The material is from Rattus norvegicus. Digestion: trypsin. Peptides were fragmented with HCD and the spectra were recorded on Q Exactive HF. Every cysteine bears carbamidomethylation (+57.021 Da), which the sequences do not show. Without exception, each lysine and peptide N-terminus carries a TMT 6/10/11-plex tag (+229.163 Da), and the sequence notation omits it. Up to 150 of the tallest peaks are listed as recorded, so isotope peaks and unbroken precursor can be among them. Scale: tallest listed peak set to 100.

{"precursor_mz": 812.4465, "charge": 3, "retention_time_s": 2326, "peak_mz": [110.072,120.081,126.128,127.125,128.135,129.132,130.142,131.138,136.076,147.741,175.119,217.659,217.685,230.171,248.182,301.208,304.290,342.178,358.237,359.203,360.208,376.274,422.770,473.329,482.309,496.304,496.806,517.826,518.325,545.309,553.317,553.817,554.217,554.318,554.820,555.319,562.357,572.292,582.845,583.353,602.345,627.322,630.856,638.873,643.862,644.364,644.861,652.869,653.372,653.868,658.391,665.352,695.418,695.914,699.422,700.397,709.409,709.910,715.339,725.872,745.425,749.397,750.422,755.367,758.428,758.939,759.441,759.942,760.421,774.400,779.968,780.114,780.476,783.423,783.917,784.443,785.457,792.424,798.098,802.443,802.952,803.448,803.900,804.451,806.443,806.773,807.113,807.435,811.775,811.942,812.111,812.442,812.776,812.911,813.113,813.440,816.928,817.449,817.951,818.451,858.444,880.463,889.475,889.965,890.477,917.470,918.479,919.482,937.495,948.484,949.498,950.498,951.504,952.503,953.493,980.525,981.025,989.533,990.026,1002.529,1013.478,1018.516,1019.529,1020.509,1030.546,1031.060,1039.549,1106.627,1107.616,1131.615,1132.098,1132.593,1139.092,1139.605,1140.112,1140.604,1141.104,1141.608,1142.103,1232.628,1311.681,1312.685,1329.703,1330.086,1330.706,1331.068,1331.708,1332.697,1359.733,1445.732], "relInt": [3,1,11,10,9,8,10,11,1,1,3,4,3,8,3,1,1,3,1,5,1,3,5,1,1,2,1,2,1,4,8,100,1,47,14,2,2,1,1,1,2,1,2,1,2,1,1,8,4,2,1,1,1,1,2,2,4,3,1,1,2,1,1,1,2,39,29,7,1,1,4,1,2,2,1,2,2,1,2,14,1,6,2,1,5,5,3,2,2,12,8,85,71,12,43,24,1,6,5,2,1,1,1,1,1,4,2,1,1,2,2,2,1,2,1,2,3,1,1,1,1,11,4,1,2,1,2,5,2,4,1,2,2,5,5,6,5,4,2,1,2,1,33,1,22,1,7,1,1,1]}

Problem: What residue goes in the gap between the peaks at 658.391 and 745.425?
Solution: Here the gap is 87.034, a match for serine (S) with its residue mass of 87.032.

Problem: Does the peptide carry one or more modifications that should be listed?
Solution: No.

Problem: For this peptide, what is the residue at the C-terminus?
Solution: R (arginine).

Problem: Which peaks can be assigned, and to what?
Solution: 175.119 [y1]; 359.203 [y3]; 545.309 [y5]; 658.391 [y6]; 745.425 [y7]; 802.443 [y8]; 917.470 [y9]; 1018.516 [y10]; 1131.615 [y11]; 1329.703 [y13]; 665.352 [y13(2+)]; 1039.549 [y17(2+)]; 422.770 [b3(2+)]; 496.304 [b4(2+)]; 1106.627 [b5]; 553.817 [b5(2+)]; 602.345 [b6(2+)]; 652.869 [b7(2+)]; 709.409 [b8(2+)]; 817.449 [b10(2+)]; 889.475 [b12(2+)]; 989.533 [b14(2+)]; 342.178 [y3-17]; 784.443 [y8-18]; 1311.681 [y13-18]; 643.862 [b7-18(2+)]; 700.397 [b8-18(2+)]; 880.463 [b12-18(2+)]; 937.495 [b13-17(2+)]; 980.525 [b14-18(2+)]; 981.025 [b14-17(2+)]; 1030.546 [b15-17(2+)]; 806.443 [precursor-18(3+)]; 812.442 [precursor(3+)]; 120.081 [immonium F]; 230.171 [intact tag]; 126.128 [reporter ion]; 127.125 [reporter ion]; 128.135 [reporter ion]; 129.132 [reporter ion]; 130.142 [reporter ion]; 131.138 [reporter ion]; 360.208 [y3 iso1]; 496.806 [b4(2+) iso1]; 554.318 [b5(2+) iso1]; 554.820 [b5(2+) iso2]; 555.319 [b5(2+) iso3]; 644.364 [b7-18(2+) iso1]; 644.861 [b7-18(2+) iso2]; 653.372 [b7(2+) iso1]; 653.868 [b7(2+) iso2]; 709.910 [b8(2+) iso1]; 803.448 [y8 iso1]; 804.451 [y8 iso2]; 806.773 [precursor-18(3+) iso1]; 807.113 [precursor-18(3+) iso2]; 812.776 [precursor(3+) iso1]; 813.113 [precursor(3+) iso2]; 817.951 [b10(2+) iso1]; 818.451 [b10(2+) iso2]; 918.479 [y9 iso1]; 919.482 [y9 iso2]; 1019.529 [y10 iso1]; 1312.685 [y13-18 iso1]; 1330.706 [y13 iso1]; 1331.708 [y13 iso2]

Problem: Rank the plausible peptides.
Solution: {"QKEFDPTITDGSLSVPSR": "99%"}

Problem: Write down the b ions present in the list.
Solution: b3, b4, b5, b6, b7, b8, b10, b12 and b14.

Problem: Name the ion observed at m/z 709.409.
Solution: Peak at m/z 709.409, assigned b8(2+): the first 8 residues (QKEFDPTI), charge 2+.

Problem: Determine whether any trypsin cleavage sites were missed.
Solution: The peptide has 1, after K2.